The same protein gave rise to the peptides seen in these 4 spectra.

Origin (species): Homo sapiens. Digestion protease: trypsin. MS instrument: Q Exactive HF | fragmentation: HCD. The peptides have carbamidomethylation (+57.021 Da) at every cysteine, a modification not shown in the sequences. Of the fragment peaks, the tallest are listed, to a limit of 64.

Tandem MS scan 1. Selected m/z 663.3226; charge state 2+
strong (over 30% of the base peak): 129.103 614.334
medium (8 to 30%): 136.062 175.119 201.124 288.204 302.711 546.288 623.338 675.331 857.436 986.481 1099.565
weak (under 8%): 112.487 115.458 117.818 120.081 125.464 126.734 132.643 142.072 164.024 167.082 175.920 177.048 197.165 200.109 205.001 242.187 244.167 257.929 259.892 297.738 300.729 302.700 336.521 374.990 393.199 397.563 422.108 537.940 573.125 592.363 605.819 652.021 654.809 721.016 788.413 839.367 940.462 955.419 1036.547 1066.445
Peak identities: y1 = 175.119, b2 = 242.187, y2 = 288.204, y4 = 546.288, precursor-H3PO4^2 = 614.334, precursor-NH3^2 = 654.809, y5 = 675.331, y6 = 788.413, y7-H3PO4 = 857.436, b8-H3PO4 = 940.462, y7 = 955.419, y8-H3PO4 = 986.481, y8-H2O = 1066.445, y9-H3PO4 = 1099.565
Peptide call: KIES(ph)LEEEIR (very high, 99%)

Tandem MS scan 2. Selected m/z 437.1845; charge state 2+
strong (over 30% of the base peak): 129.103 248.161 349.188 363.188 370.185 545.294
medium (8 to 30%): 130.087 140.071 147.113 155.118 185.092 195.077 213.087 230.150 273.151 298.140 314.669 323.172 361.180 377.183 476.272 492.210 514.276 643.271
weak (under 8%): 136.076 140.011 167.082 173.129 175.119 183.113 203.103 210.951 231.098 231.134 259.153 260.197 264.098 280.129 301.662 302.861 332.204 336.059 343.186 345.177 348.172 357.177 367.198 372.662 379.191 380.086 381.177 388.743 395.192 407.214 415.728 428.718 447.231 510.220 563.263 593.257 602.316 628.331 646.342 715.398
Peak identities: y1-H2O = 129.103, y1-NH3 = 130.087, y1 = 147.113, a2 = 203.103, b2-H2O = 213.087, y2-H2O = 230.150, b2 = 231.098, y2-NH3 = 231.134, y2 = 248.161, y5-H3PO4^2 = 273.151, y3-H2O = 345.177, y3 = 363.188, y6^2 = 372.662, b3-H2O = 380.086, y4 = 476.272, y5-H3PO4 = 545.294, y5 = 643.271, y6-H3PO4 = 646.342
Peptide call: ETS(ph)LDTK (very high, 99%)

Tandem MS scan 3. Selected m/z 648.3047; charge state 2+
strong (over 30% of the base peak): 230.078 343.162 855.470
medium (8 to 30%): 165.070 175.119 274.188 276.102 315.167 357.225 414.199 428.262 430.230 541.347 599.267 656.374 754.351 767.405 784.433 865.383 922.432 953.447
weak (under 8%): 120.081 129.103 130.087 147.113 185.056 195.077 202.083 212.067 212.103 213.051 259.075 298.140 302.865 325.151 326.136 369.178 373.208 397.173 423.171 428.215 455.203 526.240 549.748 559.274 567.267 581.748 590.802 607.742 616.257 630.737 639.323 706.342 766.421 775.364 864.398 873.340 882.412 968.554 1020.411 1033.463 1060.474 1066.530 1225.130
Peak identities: y1 = 175.119, a2 = 202.083, b2-H2O = 212.067, b2-NH3 = 213.051, b2 = 230.078, y2 = 274.188, a3 = 315.167, b3-H2O = 325.151, b3-NH3 = 326.136, b3 = 343.162, y3-H3PO4 = 357.225, b4-NH3 = 397.173, b4 = 414.199, internal-LAQD = 428.215, y4-H3PO4 = 428.262, y3 = 455.203, y4 = 526.240, y5-H3PO4 = 541.347, y5 = 639.323, y6-H3PO4 = 656.374, y6 = 754.351, y7-H3PO4 = 784.433, y8-H3PO4 = 855.470, y7-H2O = 864.398, y7-NH3 = 865.383, y7 = 882.412, y8 = 953.447, y9-H3PO4 = 968.554, y9 = 1066.530
Peptide call: DNLAQDLAT(ph)VR (very high, 99%)

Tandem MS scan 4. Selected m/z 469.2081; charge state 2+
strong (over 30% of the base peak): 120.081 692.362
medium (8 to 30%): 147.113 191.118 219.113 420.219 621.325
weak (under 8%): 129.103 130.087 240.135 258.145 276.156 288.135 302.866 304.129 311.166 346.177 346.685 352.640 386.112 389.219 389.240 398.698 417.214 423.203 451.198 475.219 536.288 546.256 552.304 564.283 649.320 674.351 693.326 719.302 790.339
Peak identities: F immonium = 120.081, y1-H2O = 129.103, y1-NH3 = 130.087, y1 = 147.113, a2 = 191.118, b2 = 219.113, y2-H2O = 258.145, y2 = 276.156, b3-H3PO4 = 288.135, y5-H3PO4^2 = 311.166, y6-H3PO4^2 = 346.685, b3 = 386.112, y3 = 389.240, precursor-H3PO4^2 = 420.219, b4-H3PO4 = 451.198, y4 = 552.304, b5-H3PO4 = 564.283, y5-H3PO4 = 621.325, y6-H3PO4 = 692.362, b6-H3PO4 = 693.326, y5 = 719.302, y6 = 790.339
Peptide call: FAS(ph)YIEK (very high, 99%)

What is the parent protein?
Glial fibrillary acidic protein (GFAP, P14136).

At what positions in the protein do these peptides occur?
FASYIEK (80-86), DNLAQDLATVR (142-152), KIESLEEEIR (189-198), ETSLDTK (391-397).

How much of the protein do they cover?
35 of 432 residues (8%).